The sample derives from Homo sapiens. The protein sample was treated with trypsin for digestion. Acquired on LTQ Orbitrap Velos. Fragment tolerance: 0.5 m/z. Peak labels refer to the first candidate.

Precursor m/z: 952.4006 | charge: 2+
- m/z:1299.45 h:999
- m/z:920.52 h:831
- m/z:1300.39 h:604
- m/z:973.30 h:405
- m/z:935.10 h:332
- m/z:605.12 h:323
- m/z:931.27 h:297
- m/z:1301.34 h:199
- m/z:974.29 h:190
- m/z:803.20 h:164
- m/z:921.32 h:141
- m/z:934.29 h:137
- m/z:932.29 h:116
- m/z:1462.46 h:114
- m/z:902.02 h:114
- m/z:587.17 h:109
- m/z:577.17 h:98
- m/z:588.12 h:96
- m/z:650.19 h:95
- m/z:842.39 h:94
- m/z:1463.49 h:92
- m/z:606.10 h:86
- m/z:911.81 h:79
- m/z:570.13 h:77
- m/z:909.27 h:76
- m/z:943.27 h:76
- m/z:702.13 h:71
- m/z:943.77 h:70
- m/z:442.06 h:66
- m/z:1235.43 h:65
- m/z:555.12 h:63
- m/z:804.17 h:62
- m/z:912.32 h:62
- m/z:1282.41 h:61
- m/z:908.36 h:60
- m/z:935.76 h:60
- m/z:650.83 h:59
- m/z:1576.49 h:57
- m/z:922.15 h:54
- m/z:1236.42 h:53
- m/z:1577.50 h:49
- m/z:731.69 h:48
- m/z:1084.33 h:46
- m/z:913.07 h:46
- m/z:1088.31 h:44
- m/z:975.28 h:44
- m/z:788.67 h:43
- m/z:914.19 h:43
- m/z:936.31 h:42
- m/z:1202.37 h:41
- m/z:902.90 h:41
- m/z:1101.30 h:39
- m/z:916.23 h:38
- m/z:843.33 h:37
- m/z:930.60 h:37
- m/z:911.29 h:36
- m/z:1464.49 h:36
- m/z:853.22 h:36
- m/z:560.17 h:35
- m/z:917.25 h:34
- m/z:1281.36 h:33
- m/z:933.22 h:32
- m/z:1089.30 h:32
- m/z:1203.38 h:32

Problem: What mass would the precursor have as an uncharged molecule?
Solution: Subtract 1.00728 from the m/z and multiply the result by 2: 1902.787 Da.

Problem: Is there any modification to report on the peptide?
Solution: Yes. To report: oxidation on M12.

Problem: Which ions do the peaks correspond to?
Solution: 1299.45 y11, 1300.39 y11 M+1, 973.30 y8, 605.12 b5, 931.27 b8, 974.29 y8 M+1, 803.20 y6, 932.29 b8 M+1, 1462.46 y12, 902.02 y15 2+, 587.17 b5-H2O, 577.17 a5, 650.19 y11 2+, 606.10 b5 M+1, 943.27 prec-H2O 2+, 442.06 b4, 555.12 y4, 804.17 y6 M+1, 1282.41 y11-NH3, 1576.49 y13, 1577.50 y13 M+1, 731.69 y12 2+, 1084.33 b10-NH3, 1088.31 y9, 1101.30 b10, 916.23 y7, 853.22 y14 2+, 1281.36 y11-H2O, 1089.30 y9 M+1

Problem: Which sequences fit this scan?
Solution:
1. TPENYPNDGLTM[+15.9949]NYCR - 0.99

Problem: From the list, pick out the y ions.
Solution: y4, y6, y7, y8, y9, y11, y12, y13, y14 and y15.

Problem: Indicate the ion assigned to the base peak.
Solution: m/z 1299.45, ion y11, the last 11 residues (PNDGLTMNYCR), charge 1+.